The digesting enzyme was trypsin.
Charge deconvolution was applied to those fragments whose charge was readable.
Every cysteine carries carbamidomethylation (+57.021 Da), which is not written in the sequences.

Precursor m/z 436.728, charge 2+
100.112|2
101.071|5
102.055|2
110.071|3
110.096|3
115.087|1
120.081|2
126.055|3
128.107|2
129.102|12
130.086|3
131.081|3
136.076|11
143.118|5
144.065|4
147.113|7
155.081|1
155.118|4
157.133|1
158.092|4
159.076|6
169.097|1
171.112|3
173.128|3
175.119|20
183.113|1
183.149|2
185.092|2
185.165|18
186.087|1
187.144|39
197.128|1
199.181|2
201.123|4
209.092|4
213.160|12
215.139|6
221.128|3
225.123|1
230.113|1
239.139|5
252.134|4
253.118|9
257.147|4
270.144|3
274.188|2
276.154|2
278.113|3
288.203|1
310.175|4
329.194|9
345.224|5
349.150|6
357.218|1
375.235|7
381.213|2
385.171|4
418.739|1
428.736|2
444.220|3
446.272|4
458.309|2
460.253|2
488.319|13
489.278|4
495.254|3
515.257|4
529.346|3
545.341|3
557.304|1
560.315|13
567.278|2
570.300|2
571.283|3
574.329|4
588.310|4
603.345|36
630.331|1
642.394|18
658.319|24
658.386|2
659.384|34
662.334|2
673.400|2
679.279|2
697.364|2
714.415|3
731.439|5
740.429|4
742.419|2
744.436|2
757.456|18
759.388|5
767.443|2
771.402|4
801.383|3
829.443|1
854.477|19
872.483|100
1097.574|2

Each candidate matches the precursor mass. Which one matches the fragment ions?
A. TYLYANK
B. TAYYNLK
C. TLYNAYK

C: TLYNAYK. The number of matched b and y ions is 3 for A, 2 for B and 7 for C.

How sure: 99%
Peak assignments: y1-H2O 129.102 | y1-NH3 130.086 | Imm-Y 136.076 | y1 147.113 | a2 187.144 | b2-H2O 197.128 | b2 215.139 | y2 310.175 | y3 381.213 | y4 495.254 | y5 658.319 | y6 771.402